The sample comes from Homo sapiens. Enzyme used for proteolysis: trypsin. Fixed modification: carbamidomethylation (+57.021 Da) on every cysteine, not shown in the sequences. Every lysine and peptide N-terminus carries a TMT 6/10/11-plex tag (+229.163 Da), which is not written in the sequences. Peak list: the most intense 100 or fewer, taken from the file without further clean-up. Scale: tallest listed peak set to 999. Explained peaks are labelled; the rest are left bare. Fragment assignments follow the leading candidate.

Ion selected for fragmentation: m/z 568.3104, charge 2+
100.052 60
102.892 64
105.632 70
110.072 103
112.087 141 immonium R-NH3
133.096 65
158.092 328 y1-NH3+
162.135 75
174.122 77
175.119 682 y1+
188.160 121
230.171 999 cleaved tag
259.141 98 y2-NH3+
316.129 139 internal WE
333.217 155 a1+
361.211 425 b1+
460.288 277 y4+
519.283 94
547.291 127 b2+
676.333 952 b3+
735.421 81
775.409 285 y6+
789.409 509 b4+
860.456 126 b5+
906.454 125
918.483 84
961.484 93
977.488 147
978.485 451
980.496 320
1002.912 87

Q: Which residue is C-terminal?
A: R (arginine).

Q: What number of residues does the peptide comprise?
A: Residues: 7.

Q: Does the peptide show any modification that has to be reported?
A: None to report.

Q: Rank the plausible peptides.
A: MWEIATR, confident, 99%

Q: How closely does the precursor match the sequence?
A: m/z calculated: 568.3102. Resulting error: +0.3 ppm.

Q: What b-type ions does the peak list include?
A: b1, b2, b3, b4 and b5.